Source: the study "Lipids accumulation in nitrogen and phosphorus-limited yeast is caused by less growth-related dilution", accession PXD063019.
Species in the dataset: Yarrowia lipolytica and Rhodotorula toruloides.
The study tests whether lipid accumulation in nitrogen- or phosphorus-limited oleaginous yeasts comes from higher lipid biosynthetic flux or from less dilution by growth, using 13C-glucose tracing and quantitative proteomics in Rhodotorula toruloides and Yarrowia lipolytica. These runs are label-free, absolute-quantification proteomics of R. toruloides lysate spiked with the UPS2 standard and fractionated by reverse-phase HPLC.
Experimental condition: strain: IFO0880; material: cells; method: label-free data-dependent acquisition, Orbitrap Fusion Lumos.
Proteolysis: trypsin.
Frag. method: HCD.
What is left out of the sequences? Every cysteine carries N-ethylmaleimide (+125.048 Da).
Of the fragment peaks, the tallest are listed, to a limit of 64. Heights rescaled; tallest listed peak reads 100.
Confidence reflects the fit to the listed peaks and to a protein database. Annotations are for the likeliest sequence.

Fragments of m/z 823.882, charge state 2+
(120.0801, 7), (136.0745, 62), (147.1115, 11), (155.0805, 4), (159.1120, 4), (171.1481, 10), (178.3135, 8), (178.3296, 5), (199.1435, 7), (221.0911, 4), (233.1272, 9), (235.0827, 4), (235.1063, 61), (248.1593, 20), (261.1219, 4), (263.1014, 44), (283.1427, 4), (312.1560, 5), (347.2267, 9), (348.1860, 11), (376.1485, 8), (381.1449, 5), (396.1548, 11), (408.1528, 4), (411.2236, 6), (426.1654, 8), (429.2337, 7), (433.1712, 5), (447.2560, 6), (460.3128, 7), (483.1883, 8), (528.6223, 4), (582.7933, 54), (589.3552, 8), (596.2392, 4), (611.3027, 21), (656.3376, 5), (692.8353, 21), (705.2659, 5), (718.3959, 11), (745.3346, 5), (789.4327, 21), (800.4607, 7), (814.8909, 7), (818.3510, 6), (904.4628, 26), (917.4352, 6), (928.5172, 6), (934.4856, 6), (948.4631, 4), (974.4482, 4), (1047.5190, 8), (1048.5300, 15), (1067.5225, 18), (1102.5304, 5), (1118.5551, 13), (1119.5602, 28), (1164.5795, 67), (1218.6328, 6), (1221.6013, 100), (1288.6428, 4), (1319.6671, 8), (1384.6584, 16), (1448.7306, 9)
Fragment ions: 147.1115 is y(1)+, 248.1593 is y(2)+, 347.2267 is y(3)+, 460.3128 is y(4)+, 589.3552 is y(5)+, 718.3959 is y(6)+, 789.4327 is y(7)+, 904.4628 is y(8)+, 1067.5225 is y(9)+, 1164.5795 is y(10)+, 582.7933 is y(10)++, 1221.6013 is y(11)+, 611.3027 is y(11)++, 1384.6584 is y(12)+, 692.8353 is y(12)++, 263.1014 is b(2)+, 426.1654 is b(3)+, 483.1883 is b(4)+, 408.1528 is b(3)-H2O+, 235.1063 is a(2)+, 155.0805 is int. GP, 221.0911 is int. YG, 233.1272 is int. PY-CO, 261.1219 is int. PY, 376.1485 is int. PYD, 433.1712 is int. GPYD, 120.0801 is immonium F, 136.0745 is immonium Y
Sequence: DFYGPYDAQ[Deamidated]ELVTK
Probability: 99%
PTMs: deamidation on Q9
Elemental formula: C76H107N15O26
Bonds covered: 12 of 13
Neutral mass: 1645.749 Da